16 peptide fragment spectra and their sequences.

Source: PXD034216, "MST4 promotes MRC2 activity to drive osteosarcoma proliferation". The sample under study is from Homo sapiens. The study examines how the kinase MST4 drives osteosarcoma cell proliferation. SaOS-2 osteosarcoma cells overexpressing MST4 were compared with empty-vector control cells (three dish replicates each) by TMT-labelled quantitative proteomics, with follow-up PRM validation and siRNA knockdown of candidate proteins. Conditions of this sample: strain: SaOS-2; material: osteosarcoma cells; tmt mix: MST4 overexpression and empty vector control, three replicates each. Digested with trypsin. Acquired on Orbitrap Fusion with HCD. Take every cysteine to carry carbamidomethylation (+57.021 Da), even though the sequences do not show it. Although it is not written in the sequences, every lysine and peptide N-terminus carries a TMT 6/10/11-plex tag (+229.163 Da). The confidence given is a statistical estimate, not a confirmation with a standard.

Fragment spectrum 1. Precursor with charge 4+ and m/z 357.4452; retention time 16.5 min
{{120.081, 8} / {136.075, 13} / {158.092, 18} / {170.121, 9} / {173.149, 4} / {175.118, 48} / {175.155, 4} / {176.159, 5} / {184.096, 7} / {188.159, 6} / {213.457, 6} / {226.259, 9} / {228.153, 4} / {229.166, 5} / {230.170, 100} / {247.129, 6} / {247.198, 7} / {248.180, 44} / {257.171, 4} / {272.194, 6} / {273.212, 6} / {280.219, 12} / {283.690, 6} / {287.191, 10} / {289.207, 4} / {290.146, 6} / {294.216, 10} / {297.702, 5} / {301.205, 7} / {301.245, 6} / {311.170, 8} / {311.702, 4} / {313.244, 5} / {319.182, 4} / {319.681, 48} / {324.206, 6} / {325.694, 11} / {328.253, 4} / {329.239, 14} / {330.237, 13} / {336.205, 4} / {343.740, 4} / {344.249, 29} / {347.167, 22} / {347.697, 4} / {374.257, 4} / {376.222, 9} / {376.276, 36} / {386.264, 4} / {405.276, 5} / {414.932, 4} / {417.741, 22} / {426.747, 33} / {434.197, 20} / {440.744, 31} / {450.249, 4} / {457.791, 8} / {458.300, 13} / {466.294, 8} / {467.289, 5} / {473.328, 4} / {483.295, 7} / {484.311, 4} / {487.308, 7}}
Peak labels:
158.092 → y1-NH3
175.118 → y1
213.457 → b3+++
230.170 → tag ion
290.146 → y2
311.170 → b3-NH3++
319.681 → b3++
347.167 → y3
376.222 → b4++
434.197 → y4
440.744 → b5++
Best candidate: HRDLELSGDR
Chance of being right: 0.99

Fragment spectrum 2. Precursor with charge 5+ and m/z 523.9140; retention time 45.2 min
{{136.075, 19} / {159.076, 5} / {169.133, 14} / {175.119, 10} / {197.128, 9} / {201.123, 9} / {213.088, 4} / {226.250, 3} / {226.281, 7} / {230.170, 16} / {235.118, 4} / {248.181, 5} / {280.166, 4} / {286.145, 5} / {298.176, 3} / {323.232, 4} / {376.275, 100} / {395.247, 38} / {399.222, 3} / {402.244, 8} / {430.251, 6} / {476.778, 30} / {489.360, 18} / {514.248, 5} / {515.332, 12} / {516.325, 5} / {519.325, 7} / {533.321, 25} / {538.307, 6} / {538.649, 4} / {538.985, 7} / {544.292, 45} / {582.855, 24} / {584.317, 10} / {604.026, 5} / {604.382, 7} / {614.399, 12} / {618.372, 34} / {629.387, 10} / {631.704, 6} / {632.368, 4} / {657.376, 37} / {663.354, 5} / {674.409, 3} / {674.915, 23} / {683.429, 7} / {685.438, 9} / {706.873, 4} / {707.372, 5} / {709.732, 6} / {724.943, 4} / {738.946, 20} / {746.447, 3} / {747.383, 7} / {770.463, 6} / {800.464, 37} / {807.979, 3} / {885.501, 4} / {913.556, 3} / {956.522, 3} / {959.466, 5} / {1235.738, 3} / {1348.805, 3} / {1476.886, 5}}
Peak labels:
136.075 → immonium Y
169.133 → internal PV-CO
197.128 → internal PV
201.123 → internal VT
230.170 → tag ion
235.118 → internal HP
280.166 → internal PVT-H2O
298.176 → internal PVT
376.275 → y1
395.247 → b3++
399.222 → internal PVTT
476.778 → b4++
489.360 → y2
514.248 → internal PVTTD
533.321 → b5++
538.649 → b10+++
538.985 → b10+++ iso1
582.855 → b6++
604.026 → b12+++
604.382 → y3
618.372 → b7++
674.915 → b8++
709.732 → b15+++
738.946 → b9++
1235.738 → b7
1476.886 → b9
Best candidate: SKDYIVALQHPVTTDIK
Chance of being right: 0.99

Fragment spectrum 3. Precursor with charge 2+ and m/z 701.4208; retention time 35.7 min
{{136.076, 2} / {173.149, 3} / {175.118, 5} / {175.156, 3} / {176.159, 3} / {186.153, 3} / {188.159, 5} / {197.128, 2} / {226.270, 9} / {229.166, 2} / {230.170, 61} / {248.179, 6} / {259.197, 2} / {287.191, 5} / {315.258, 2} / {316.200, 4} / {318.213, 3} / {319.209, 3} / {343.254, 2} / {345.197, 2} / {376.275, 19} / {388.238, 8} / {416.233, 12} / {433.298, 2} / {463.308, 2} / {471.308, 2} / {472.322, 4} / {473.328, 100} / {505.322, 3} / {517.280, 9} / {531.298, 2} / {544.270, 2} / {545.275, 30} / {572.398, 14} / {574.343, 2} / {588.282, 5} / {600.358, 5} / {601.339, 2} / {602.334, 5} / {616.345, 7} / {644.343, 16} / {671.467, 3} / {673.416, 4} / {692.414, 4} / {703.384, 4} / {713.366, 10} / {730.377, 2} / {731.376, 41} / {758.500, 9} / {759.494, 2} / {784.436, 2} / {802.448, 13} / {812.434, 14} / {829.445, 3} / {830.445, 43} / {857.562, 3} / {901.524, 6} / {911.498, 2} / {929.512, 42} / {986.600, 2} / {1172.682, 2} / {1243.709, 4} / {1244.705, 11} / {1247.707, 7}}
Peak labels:
197.128 → internal VP
230.170 → tag ion
259.197 → a1
287.191 → b1
376.275 → y1
388.238 → a2
416.233 → b2
473.328 → y2
517.280 → a3
545.275 → b3
572.398 → y3
616.345 → a4
644.343 → b4
671.467 → y4
692.414 → precursor-H2O++
703.384 → a5
713.366 → b5-H2O
731.376 → b5
758.500 → y5
802.448 → a6
812.434 → b6-H2O
830.445 → b6
857.562 → y6
901.524 → a7
911.498 → b7-H2O
929.512 → b7
986.600 → y7
Best candidate: GEEVSVVPK
Chance of being right: 0.99

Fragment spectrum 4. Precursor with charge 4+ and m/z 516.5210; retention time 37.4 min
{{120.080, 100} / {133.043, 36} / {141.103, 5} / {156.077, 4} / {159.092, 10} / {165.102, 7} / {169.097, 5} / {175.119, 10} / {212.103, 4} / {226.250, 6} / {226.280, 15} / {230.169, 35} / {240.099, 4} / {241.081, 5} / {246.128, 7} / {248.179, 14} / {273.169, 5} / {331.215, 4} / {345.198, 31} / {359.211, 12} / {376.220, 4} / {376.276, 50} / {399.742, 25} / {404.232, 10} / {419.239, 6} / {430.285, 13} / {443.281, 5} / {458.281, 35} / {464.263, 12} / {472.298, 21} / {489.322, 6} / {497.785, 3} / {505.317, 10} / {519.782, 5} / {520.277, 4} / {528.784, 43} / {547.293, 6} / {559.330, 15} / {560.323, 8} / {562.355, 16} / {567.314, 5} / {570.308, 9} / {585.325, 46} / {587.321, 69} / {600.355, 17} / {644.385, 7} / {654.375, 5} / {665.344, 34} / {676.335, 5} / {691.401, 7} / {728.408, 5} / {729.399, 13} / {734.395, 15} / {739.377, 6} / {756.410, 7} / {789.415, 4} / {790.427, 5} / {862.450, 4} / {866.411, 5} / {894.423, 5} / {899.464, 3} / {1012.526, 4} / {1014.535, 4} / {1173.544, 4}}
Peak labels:
120.080 → immonium F
133.043 → immonium C(cam)
230.169 → tag ion
331.215 → y3++
345.198 → b1
376.276 → y1
399.742 → y4++
430.285 → a2
458.281 → b2
464.263 → y5++
505.317 → y2
519.782 → y6-H2O++
520.277 → y6-NH3++
528.784 → y6++
559.330 → a3
585.325 → y7++
587.321 → b3
644.385 → y3-NH3
665.344 → y8++
734.395 → b4
894.423 → b5
Best candidate: DLEFCLEEHREK
Chance of being right: 0.99

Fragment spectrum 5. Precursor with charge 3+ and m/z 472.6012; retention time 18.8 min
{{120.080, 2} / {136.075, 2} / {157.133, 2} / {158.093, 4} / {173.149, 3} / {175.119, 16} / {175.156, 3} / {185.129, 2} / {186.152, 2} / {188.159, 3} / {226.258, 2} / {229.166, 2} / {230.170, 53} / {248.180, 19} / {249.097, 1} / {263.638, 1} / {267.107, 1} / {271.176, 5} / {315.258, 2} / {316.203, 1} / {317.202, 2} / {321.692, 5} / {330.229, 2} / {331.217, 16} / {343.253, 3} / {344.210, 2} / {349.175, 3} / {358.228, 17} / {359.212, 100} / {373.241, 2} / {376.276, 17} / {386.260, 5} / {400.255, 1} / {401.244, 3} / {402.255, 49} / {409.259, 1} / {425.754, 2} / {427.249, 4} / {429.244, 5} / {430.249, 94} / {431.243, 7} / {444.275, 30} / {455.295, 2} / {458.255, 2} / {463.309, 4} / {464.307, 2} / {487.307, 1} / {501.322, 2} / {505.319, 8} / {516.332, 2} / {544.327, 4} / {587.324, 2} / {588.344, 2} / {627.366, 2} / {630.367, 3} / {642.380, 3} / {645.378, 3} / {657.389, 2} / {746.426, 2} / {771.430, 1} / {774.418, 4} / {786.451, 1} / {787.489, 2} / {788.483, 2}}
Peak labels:
230.170 → tag ion
317.202 → b1
321.692 → y3++
376.276 → y1
431.243 → b2
487.307 → y2-H2O
505.319 → y2
516.332 → a3
544.327 → b3
627.366 → b4-H2O
642.380 → y3
645.378 → b4
746.426 → a5
774.418 → b5
Best candidate: SNLTEHEK
Chance of being right: 0.90

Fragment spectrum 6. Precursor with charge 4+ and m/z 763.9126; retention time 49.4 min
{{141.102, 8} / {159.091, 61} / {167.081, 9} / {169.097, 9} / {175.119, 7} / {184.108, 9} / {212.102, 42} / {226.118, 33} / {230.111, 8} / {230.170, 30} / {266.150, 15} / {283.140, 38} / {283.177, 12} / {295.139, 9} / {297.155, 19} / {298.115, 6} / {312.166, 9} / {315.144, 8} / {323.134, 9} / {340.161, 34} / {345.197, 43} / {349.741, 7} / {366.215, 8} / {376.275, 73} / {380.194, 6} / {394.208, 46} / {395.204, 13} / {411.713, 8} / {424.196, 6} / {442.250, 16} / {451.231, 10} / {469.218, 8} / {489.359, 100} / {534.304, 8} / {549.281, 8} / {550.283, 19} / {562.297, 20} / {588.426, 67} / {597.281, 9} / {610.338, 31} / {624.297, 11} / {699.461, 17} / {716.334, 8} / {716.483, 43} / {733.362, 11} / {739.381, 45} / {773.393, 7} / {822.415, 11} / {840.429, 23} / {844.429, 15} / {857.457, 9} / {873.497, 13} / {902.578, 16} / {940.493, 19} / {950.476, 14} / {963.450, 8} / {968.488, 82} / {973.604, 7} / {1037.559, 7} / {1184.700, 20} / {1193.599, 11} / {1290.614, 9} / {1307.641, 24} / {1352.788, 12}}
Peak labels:
141.102 → internal PA-CO
159.091 → immonium W
169.097 → internal PA
184.108 → internal NP-CO
212.102 → internal NP
226.118 → internal QP
230.111 → internal TQ
230.170 → tag ion
266.150 → internal PPA
283.140 → internal APN
297.155 → internal PAQ
315.144 → internal WQ
340.161 → internal PQN
345.197 → b1
376.275 → y1
380.194 → internal NPPA
394.208 → internal PPAQ
442.250 → b2
451.231 → internal PAPNA
469.218 → internal PNAW
489.359 → y2
562.297 → internal PPAQPA
588.426 → y3
597.281 → internal PNAWQ
610.338 → b4
624.297 → internal PPAETQ
699.461 → y4-NH3
716.483 → y4
739.381 → b5
822.415 → b6-H2O
840.429 → b6
873.497 → y14++
940.493 → a7
950.476 → b7-H2O
968.488 → b7
973.604 → y6
1184.700 → y8
1193.599 → b9
1290.614 → b10-NH3
1307.641 → b10
1352.788 → y10
Best candidate: DPPAETQPQNPPAQPAPNAWQVIK
Chance of being right: 0.99

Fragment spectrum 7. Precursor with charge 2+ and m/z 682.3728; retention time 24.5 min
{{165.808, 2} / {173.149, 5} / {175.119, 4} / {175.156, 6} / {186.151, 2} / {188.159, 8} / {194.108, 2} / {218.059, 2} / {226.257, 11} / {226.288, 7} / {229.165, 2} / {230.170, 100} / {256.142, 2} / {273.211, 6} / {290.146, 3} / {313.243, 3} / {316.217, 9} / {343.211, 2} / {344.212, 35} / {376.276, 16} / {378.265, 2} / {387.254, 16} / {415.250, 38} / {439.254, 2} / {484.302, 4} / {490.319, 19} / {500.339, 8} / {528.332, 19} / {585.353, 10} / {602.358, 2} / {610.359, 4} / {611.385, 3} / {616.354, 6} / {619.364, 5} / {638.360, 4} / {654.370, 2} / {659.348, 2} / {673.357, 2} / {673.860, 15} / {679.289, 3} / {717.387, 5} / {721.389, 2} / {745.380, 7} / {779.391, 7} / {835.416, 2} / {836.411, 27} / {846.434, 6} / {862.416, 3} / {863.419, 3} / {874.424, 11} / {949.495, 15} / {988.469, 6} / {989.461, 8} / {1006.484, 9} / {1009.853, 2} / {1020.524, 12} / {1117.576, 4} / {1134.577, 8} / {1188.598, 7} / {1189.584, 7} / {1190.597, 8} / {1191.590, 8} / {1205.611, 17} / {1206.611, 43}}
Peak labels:
218.059 → internal GC
230.170 → tag ion
316.217 → a1
344.212 → b1
376.276 → y1
387.254 → a2
415.250 → b2
490.319 → y2
500.339 → a3
528.332 → b3
585.353 → b4
619.364 → y3
673.860 → precursor-NH3++
717.387 → a5
745.380 → b5
779.391 → y4
836.411 → y5
846.434 → a6
874.424 → b6
949.495 → y6
988.469 → b7
1020.524 → y7
Best candidate: NALGCENK
Chance of being right: 0.99

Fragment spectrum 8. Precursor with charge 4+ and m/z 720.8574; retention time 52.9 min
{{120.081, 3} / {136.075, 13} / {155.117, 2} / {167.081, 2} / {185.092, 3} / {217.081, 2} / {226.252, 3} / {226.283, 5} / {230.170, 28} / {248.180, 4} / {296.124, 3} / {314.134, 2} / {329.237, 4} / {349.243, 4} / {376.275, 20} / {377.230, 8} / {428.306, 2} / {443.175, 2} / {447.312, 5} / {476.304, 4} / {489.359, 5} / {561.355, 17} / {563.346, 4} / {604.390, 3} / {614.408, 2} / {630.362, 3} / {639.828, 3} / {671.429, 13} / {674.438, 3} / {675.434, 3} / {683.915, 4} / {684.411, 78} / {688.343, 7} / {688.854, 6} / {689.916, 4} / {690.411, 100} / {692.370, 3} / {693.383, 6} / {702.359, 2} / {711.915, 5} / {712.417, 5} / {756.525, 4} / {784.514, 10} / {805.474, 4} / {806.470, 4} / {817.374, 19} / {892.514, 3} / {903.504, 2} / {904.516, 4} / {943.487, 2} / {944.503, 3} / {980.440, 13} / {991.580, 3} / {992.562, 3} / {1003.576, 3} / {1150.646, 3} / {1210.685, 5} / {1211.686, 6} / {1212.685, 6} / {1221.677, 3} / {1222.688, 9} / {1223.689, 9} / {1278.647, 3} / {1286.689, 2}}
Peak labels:
136.075 → immonium Y
230.170 → tag ion
329.237 → b1
376.275 → y1
447.312 → y2
561.355 → y3
674.438 → y4
817.374 → b5
980.440 → b6
Best candidate: VEEDDYPSEELLEDENAINAK
Chance of being right: 0.90

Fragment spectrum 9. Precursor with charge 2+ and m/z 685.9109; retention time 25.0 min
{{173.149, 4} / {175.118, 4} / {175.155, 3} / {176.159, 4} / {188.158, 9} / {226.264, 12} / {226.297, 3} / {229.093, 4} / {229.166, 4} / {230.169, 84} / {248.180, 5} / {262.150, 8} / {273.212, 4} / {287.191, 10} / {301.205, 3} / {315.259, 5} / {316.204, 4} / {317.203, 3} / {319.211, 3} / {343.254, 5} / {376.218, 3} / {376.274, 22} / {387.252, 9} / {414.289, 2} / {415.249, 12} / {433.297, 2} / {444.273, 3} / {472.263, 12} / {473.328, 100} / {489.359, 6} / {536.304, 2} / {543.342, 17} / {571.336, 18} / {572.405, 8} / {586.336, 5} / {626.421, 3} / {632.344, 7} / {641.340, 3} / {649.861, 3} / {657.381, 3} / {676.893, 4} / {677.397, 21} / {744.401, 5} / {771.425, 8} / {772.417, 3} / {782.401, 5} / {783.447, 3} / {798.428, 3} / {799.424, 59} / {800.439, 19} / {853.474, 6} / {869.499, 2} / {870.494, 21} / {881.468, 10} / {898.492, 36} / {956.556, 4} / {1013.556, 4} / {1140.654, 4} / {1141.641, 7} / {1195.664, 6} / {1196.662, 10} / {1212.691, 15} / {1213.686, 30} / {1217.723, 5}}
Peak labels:
229.093 → internal NN
230.169 → tag ion
287.191 → b1
376.274 → y1
387.252 → a2
415.249 → b2
444.273 → a3
473.328 → y2
543.342 → a4
571.336 → b4
677.397 → precursor-NH3++
771.425 → a6
782.401 → b6-NH3
783.447 → y5-NH3
799.424 → b6
870.494 → a7
881.468 → b7-NH3
898.492 → b7
Best candidate: GQGVNNVPK
Chance of being right: 0.99

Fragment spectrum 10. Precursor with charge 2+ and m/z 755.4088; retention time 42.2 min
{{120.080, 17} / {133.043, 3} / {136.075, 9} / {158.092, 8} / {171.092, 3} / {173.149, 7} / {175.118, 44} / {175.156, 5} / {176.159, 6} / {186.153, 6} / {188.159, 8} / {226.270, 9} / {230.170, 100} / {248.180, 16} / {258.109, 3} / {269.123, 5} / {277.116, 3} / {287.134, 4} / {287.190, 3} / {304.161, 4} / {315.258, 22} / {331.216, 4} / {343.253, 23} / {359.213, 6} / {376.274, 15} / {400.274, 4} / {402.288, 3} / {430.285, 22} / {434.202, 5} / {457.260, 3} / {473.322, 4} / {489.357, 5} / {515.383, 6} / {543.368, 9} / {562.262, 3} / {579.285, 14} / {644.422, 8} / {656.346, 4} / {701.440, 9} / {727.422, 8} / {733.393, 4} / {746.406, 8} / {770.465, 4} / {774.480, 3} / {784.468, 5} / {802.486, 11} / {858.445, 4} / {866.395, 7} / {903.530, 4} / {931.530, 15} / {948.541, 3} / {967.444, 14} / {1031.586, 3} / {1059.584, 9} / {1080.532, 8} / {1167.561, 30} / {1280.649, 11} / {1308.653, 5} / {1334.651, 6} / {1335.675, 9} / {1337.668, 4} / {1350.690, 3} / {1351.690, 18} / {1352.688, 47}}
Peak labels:
120.080 → immonium F
158.092 → y1-NH3
175.118 → y1
230.170 → tag ion
258.109 → internal EQ
277.116 → internal FE
287.134 → y2-NH3
304.161 → y2
315.258 → a1
343.253 → b1
402.288 → a2
430.285 → b2
434.202 → y3-NH3
543.368 → b3
562.262 → y4-NH3
579.285 → y4
644.422 → b4
701.440 → b5
746.406 → precursor-H2O++
784.468 → b6-H2O
802.486 → b6
866.395 → y7
903.530 → a7
931.530 → b7
967.444 → y8
1031.586 → a8
1059.584 → b8
1080.532 → y9
1167.561 → y10
Best candidate: LSITGTEQFER
Chance of being right: 0.99

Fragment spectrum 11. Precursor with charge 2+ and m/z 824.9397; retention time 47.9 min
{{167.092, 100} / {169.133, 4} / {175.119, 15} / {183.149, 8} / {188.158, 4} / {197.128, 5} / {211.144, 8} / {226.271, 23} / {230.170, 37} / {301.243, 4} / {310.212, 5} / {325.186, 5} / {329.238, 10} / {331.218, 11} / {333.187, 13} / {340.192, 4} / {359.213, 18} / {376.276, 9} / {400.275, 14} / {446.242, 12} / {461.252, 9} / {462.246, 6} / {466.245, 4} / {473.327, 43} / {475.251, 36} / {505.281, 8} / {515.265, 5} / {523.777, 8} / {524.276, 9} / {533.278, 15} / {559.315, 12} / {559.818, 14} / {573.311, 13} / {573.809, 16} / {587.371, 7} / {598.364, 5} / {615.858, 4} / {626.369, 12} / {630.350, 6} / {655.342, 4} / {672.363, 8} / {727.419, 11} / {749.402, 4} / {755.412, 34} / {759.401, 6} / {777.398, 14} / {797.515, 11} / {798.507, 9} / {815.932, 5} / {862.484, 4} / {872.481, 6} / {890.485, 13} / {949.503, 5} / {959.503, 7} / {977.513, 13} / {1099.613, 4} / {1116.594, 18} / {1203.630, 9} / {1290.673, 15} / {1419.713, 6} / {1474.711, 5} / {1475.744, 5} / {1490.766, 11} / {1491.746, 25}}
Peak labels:
175.119 → y1
230.170 → tag ion
331.218 → a1
333.187 → y3
359.213 → b1
446.242 → b2
505.281 → a3
515.265 → b3-H2O
533.278 → b3
655.342 → y6-NH3
672.363 → y6
749.402 → a5
759.401 → y7
777.398 → b5
815.932 → precursor-H2O++
862.484 → a6
872.481 → y8
890.485 → b6
959.503 → b7-H2O
977.513 → b7
1116.594 → y10
1203.630 → y11
1290.673 → y12
Best candidate: ESSPFLSPLEASR
Chance of being right: 0.99

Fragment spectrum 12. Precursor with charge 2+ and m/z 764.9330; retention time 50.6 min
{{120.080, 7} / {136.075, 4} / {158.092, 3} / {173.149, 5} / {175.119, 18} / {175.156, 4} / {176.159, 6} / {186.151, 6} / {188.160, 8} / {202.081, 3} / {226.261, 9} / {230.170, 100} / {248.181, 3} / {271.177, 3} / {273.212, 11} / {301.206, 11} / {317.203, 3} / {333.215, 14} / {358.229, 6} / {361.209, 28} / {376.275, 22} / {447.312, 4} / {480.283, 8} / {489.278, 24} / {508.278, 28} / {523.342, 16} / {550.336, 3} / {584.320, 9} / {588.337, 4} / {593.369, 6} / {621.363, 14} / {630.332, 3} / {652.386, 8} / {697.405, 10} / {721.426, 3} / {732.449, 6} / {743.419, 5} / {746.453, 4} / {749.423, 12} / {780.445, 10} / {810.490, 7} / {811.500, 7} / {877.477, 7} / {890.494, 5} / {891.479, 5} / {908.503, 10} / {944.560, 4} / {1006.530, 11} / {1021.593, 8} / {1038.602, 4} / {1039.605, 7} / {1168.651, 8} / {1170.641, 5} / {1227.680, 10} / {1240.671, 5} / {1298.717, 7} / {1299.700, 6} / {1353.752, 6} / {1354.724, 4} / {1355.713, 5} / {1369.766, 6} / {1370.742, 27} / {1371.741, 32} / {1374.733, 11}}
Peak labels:
120.080 → immonium F
230.170 → tag ion
333.215 → a1
361.209 → b1
376.275 → y1
480.283 → a2
508.278 → b2
523.342 → y2
593.369 → a3
621.363 → b3
652.386 → y3
721.426 → a4
749.423 → b4
780.445 → y4
877.477 → b5
890.494 → y5-H2O
891.479 → y5-NH3
908.503 → y5
1006.530 → b6
1021.593 → y6
1168.651 → y7
Best candidate: MFIQQEFK
Chance of being right: 0.99

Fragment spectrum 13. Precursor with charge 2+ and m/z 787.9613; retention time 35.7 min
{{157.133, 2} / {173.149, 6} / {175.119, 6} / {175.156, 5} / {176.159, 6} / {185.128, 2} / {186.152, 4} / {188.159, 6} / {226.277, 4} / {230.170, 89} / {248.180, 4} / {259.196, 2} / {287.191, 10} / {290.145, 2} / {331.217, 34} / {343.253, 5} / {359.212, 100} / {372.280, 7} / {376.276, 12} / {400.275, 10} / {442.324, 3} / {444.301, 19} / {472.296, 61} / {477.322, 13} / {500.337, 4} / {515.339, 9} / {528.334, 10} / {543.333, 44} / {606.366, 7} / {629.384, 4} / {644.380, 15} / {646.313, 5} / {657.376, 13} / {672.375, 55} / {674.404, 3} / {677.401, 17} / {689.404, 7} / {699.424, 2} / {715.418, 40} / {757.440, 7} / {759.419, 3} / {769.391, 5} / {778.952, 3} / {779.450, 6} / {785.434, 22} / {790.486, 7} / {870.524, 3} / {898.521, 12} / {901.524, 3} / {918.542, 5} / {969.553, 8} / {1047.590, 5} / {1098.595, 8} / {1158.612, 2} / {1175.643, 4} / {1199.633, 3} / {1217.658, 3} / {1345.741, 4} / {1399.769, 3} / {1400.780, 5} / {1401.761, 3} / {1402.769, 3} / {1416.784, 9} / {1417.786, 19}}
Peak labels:
230.170 → tag ion
259.196 → a1
287.191 → b1
372.280 → a2
376.276 → y1
400.275 → b2
477.322 → y2
500.337 → a3
528.334 → b3
606.366 → y3
629.384 → a4
657.376 → b4
677.401 → y4
757.440 → a5
778.952 → precursor-H2O++
779.450 → precursor-NH3++
785.434 → b5
790.486 → y5
870.524 → a6
898.521 → b6
901.524 → y6-NH3
918.542 → y6
969.553 → b7
1047.590 → y7
1098.595 → b8
1158.612 → y8-NH3
1175.643 → y8
1199.633 → b9
Best candidate: GLQEQIAETK
Chance of being right: 0.99

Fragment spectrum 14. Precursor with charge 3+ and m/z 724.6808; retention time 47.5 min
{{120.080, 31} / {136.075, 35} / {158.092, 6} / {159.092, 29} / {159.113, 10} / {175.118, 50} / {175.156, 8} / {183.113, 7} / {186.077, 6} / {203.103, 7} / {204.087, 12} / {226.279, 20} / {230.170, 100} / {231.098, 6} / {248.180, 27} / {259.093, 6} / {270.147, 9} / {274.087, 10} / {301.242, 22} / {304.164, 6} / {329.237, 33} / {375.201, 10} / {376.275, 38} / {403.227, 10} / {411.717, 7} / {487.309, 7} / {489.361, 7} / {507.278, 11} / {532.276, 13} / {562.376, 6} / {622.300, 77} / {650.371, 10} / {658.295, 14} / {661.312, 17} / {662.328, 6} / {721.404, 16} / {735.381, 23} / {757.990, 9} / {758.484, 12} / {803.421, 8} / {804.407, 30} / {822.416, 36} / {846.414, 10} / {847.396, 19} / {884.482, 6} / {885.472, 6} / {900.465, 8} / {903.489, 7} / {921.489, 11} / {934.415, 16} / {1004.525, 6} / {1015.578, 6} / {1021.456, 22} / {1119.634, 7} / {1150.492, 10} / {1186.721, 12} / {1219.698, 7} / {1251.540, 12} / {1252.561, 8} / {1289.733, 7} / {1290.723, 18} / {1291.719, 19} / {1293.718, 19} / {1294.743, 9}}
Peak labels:
136.075 → immonium Y
158.092 → y1-NH3
159.092 → immonium W
175.118 → y1
203.103 → internal TE-CO
230.170 → tag ion
231.098 → internal TE
259.093 → internal EE
304.164 → y2
403.227 → y3
507.278 → b2
532.276 → y4
622.300 → b3
661.312 → y5
735.381 → b4
804.407 → b5-H2O
822.416 → b5
847.396 → y6
903.489 → b6-H2O
921.489 → b6
934.415 → y7
1004.525 → b7-H2O
1021.456 → y8
1150.492 → y9
1251.540 → y10
Best candidate: YNDISVTESSWEEVER
Chance of being right: 0.99

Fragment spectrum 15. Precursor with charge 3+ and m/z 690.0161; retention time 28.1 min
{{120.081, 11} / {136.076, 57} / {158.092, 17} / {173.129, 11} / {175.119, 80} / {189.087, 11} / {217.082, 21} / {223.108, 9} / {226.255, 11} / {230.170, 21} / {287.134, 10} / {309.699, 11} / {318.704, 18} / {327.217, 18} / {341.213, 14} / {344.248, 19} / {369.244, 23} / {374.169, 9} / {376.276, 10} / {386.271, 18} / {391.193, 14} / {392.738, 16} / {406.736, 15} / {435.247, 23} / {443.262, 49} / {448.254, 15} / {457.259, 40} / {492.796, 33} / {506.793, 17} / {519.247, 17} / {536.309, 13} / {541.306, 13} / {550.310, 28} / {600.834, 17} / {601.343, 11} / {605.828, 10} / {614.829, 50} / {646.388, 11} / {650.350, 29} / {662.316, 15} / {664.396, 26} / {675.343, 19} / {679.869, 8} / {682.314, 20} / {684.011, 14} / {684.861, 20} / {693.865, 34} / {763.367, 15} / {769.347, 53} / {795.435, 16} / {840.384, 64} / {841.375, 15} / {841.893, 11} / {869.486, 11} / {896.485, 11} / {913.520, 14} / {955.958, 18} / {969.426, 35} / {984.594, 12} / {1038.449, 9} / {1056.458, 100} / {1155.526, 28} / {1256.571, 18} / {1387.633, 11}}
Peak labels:
136.076 → immonium Y
158.092 → y1-NH3
175.119 → y1
189.087 → internal SE-CO
217.082 → internal SE
230.170 → tag ion
287.134 → y2-NH3
341.213 → b4++
374.169 → y3-NH3
386.271 → b1
391.193 → y3
406.736 → b5++
448.254 → b6-H2O++
457.259 → b6++
506.793 → b7++
519.247 → y4
541.306 → b8-H2O++
550.310 → b8++
605.828 → b9-H2O++
614.829 → b9++
650.350 → b10++
664.396 → b4-NH3
682.314 → y5
684.011 → precursor-H2O+++
684.861 → b11-H2O++
693.865 → b11++
769.347 → y6
795.435 → b5-NH3
840.384 → y7
841.893 → y15++
896.485 → b6-NH3
913.520 → b6
969.426 → y8
1038.449 → y9-H2O
1056.458 → y9
1155.526 → y10
1256.571 → y11
Best candidate: RPPTMTVSEASYQSER
Chance of being right: 0.99

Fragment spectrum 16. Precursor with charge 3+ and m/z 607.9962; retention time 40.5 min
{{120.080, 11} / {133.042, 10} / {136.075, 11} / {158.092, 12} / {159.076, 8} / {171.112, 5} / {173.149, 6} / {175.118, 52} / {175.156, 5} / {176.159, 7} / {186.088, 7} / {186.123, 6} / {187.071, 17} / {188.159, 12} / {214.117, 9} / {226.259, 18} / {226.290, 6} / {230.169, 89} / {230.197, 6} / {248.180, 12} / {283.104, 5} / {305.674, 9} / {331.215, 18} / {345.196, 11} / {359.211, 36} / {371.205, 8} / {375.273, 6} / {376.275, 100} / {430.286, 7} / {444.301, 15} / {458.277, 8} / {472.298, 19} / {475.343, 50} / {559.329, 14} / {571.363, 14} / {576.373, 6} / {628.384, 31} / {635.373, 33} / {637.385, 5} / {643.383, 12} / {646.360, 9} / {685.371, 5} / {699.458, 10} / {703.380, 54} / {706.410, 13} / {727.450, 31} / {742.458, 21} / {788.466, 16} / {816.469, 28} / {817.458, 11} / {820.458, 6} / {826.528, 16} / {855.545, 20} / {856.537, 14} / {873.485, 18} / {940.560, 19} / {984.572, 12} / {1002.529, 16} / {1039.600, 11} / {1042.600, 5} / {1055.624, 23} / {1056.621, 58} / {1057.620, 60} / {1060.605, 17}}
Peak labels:
133.042 → immonium C(cam)
230.169 → tag ion
345.196 → b1
376.275 → y1
430.286 → a2
458.277 → b2
475.343 → y2
559.329 → b3
635.373 → y3
646.360 → b4
685.371 → b5-H2O
703.380 → b5
706.410 → y4
788.466 → a6
816.469 → b6
820.458 → y5
873.485 → b7
1002.529 → b8
Best candidate: DLTSGLGENACVK
Chance of being right: 0.99